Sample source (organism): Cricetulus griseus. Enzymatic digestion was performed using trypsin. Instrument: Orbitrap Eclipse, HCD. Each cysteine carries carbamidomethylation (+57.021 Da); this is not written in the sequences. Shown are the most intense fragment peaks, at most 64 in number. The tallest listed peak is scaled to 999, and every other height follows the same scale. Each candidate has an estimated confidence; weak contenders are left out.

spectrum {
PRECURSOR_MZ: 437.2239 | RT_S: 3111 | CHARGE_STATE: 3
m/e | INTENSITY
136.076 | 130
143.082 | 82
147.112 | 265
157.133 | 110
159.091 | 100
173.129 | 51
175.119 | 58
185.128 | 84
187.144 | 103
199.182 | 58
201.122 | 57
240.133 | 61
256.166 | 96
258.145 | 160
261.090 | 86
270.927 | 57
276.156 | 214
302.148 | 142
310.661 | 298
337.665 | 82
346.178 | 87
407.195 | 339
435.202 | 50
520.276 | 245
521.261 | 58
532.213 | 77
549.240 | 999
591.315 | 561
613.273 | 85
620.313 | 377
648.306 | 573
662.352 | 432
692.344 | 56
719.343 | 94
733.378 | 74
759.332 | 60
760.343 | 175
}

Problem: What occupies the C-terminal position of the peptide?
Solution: Lysine (K).

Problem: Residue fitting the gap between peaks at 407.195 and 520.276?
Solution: The distance between the peaks is 113.081, which fits the residue mass of leucine or isoleucine (L/I), 113.084.

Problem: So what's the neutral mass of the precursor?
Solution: Subtract 1.00728 from the m/z and multiply the result by 3: 1308.650 Da.

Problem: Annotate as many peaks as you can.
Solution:
147.112,y1 +K
276.156,y2 +E
407.195,y3 +M
520.276,y4 +L
591.315,y5 +A
662.352,y6 +A
435.202,b3 +YRD
549.240,b4 +N
648.306,b5 +V
719.343,b6 +A
258.145,y2-H2O
532.213,b4-NH3
620.313,a5
143.082,int AA
157.133,int AL-CO
185.128,int AL
256.166,int AAL
261.090,int ME
136.076,Y immonium

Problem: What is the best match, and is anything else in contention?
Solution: YRDNVAALMEK, 0.99

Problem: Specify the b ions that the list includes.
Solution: b3, b4, b5 and b6.

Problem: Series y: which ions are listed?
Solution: y1, y2, y3, y4, y5 and y6.

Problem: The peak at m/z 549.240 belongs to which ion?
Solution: The ion at m/z 549.240 is b4, corresponding to the first 4 residues (YRDN), charge 1+.